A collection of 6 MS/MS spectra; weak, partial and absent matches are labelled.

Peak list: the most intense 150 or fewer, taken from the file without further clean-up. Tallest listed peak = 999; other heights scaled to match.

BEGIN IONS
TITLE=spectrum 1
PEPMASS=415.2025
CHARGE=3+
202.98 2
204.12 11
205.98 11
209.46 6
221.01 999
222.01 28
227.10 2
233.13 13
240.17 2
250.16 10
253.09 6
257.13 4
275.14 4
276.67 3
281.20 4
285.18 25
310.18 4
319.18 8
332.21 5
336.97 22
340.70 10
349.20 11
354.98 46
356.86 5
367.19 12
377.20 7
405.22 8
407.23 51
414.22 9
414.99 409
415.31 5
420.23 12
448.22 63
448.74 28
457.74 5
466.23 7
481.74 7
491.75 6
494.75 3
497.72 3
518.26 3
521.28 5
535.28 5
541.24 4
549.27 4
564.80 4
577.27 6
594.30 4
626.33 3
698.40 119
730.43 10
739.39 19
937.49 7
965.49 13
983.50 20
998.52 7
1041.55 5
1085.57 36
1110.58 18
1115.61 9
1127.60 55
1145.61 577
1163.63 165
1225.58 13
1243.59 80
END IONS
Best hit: SR(+6.02)S(+79.97)EER(+6.02)PER(+6.02) [high, 90%]
PTMs: a heavy SILAC label on R2, phosphorylation on S3, a heavy SILAC label on R6 and a heavy SILAC label on R9
Elemental formula: C26[13C]18H77N18O21P
Matched intensity: 15%
Order not shown by the fragments: S1-R2, S3-E4, E8-R9
Assigned peaks:
204.12,y3++
233.13,b2-NH3
250.16,b2
276.67,y4-NH3++
285.18,y4++
310.18,y2
319.18,b3-H3PO4
340.70,y5-H2O++
405.22,y6-H2O++
407.23,y3
448.22,b4-H3PO4
448.74,y7-H3PO4++
497.72,y7++
577.27,b5-H3PO4
698.40,y5
739.39,b6-H3PO4
965.49,b8-H3PO4
1243.59,precursor

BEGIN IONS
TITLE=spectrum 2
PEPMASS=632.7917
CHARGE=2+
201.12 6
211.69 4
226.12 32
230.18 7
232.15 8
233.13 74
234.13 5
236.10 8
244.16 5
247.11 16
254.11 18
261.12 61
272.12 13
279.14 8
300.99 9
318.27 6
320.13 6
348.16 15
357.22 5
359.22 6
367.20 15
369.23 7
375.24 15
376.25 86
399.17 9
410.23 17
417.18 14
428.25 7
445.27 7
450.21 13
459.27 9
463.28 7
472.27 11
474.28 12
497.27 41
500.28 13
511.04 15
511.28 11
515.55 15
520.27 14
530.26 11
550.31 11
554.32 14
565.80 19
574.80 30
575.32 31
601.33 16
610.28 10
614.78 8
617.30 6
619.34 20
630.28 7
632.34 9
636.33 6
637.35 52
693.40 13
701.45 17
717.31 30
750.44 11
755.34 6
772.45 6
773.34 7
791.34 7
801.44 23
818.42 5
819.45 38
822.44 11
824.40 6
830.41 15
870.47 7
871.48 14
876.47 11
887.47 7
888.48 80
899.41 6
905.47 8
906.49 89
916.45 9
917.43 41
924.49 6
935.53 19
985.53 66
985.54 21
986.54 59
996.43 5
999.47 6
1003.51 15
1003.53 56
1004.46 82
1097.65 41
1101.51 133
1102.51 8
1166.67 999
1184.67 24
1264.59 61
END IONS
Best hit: YPSS(+79.97)ISSSPQK(+4.03) [high, 90%]; or YPSSIS(+79.97)SSPQK(+4.03) [very low, 5%]
These differ only in where the modification sits.
PTMs: phosphorylation on S4 and a SILAC label on K11
Elemental formula: C51H78[2H]4N13O22P
Matched intensity: 30%
Order not shown by the fragments: S4-I5, P9-K11
Assigned peaks (top candidate):
233.13,a2
234.13,a2 isotope
254.11,internal-SSP-H2O
261.12,b2
272.12,internal-SSP
348.16,b3
359.22,y3-NH3
376.25,y3
410.23,y8-H3PO4++
417.18,b4-H3PO4
445.27,y4-H2O
450.21,y8-H2O++
463.28,y4
530.26,b5-H3PO4
550.31,y5
617.30,b6-H3PO4
619.34,y6-H2O
637.35,y6
819.45,y8-H3PO4
906.49,y9-H3PO4
917.43,y8
1003.53,y10-H3PO4
1004.46,y9
1101.51,y10
1102.51,y10 isotope

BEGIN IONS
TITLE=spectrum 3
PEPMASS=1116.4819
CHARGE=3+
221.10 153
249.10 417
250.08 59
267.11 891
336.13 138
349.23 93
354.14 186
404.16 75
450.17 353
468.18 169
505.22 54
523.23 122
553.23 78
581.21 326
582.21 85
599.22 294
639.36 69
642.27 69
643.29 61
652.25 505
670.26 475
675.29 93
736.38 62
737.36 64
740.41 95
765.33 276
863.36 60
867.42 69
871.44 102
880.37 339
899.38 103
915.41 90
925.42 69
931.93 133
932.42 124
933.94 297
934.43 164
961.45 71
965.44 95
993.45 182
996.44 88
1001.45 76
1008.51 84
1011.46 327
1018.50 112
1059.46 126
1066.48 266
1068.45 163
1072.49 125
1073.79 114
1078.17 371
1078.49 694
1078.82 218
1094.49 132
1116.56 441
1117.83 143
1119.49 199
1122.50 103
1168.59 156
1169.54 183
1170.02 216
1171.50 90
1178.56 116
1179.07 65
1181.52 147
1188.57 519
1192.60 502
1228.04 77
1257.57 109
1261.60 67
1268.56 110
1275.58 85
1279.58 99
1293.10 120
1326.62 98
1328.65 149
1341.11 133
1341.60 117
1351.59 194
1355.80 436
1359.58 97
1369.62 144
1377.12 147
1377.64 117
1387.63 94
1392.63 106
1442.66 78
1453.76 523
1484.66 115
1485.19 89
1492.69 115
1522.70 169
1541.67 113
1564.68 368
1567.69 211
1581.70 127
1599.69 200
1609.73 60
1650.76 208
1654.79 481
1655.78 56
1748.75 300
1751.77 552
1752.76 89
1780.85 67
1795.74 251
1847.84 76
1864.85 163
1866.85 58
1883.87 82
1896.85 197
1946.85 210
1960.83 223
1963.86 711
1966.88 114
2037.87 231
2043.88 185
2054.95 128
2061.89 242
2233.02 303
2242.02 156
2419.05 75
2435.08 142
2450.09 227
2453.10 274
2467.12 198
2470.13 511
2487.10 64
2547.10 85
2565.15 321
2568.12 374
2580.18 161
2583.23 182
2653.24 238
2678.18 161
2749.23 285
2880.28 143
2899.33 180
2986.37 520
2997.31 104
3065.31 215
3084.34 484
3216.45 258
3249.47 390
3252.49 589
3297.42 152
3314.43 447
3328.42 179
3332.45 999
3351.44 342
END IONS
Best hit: EHSNMAIDLTSSTPN(+0.98)GQHASPS(+79.97)HMTSTNSVK [moderate, 75%]; or EHSNMAIDLTSSTPNGQHAS(+79.97)PSHMTSTNSVK at M+1 [very low, 15%]
Assigned peaks (top candidate):
249.10,b2-H2O
267.11,b2
336.13,b3-H2O
354.14,b3
404.16,internal-SNMA
450.17,b4-H2O
468.18,b4
581.21,b5-H2O
582.21,b5-NH3
599.22,b5
652.25,b6-H2O
670.26,b6
736.38,y7
765.33,b7-H2O
867.42,y8
880.37,b8-H2O
931.93,y18-H3PO4++
993.45,b9-H2O
1011.46,b9
1094.49,b10-H2O
1171.50,y10
1181.52,b11-H2O
1257.57,y12-H3PO4
1268.56,y11
1328.65,y13-H3PO4
1351.59,b26-H3PO4++
1369.62,b13-H2O
1387.63,b13
1484.66,b14
1581.70,b15-H2O
1599.69,b15
1650.76,y16-H3PO4
1748.75,y16
1960.83,y18
2043.88,y19-H2O
2061.89,y19
2450.09,y23
2467.12,y24-H3PO4
2547.10,y24-H2O
2565.15,y24
2580.18,y25-H3PO4
2678.18,y25
2749.23,y26
2880.28,y27

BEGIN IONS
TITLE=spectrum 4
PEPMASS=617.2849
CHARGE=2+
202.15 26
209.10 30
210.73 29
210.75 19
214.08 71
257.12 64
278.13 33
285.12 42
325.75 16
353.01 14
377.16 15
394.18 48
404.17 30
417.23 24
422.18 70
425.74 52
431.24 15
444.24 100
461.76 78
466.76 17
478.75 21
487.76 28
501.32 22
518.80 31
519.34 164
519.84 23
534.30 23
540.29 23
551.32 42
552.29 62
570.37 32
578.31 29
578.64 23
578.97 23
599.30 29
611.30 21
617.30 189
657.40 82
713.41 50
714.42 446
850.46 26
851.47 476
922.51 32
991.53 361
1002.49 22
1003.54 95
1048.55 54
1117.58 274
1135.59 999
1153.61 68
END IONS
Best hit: unidentified

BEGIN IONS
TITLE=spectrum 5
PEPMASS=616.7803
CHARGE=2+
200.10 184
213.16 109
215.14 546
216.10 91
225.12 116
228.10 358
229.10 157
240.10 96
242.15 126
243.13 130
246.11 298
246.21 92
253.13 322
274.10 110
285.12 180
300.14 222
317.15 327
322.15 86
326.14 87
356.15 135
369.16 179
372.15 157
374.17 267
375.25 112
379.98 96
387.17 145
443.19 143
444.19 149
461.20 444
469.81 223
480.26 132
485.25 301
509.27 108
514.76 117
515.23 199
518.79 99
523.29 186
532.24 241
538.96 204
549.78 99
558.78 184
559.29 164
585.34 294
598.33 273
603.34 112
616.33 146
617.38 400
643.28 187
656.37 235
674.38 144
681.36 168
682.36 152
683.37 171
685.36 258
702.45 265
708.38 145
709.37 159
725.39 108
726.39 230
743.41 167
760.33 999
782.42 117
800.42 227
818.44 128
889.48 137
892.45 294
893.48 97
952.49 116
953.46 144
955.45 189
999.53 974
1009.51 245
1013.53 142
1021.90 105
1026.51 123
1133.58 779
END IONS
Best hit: ELK(+4.03)PMASGAS(+79.97)SA [low, 60%]; or ELK(+4.03)PMASGASS(+79.97)A [low, 40%]
These differ only in where the modification sits.
Assigned peaks (top candidate):
215.14,a2
216.10,internal-ASG
225.12,b2-H2O
243.13,b2
246.11,y3-H3PO4
300.14,internal-PMA
317.15,y4-H3PO4
374.17,y5-H3PO4
375.25,b3
387.17,internal-PMAS
461.20,y6-H3PO4
515.23,internal-PMASGA
532.24,y7-H3PO4
585.34,b5-H2O
603.34,b5
656.37,b6-H2O
674.38,b6
743.41,b7-H2O
760.33,y9-H3PO4
800.42,b8-H2O
818.44,b8
889.48,b9
892.45,y10-H3PO4

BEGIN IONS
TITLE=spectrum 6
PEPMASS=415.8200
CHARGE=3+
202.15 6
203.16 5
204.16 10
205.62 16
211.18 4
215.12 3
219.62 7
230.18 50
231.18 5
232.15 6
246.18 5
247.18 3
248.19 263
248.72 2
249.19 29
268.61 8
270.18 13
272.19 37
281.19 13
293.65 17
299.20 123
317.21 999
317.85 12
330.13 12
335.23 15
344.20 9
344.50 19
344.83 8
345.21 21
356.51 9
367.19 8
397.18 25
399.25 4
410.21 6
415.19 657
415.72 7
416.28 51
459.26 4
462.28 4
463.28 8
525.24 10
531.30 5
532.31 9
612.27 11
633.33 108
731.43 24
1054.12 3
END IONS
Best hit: S(+79.97)R(+6.02)S(+79.97)HSDNDR(+6.02) [low, 55%]; or S(+79.97)R(+6.02)SHS(+79.97)DNDR(+6.02) [very low, 5%]
These differ only in where the modification sits.
Assigned peaks (top candidate):
232.15,b2-H3PO4
268.61,b4-H3PO4++
330.13,b2
410.21,y3
525.24,y4
612.27,y5

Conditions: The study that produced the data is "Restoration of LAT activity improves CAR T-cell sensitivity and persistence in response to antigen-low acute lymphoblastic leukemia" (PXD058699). The sample originates from Homo sapiens. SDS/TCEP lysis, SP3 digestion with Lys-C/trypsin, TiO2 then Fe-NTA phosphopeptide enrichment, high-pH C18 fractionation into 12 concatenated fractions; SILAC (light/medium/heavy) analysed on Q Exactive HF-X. Protease: trypsin. Mass spectrometer: Q Exactive HF-X. Peaks come from MaxQuant's processed lists, in which most multiply charged fragments are given as 1+.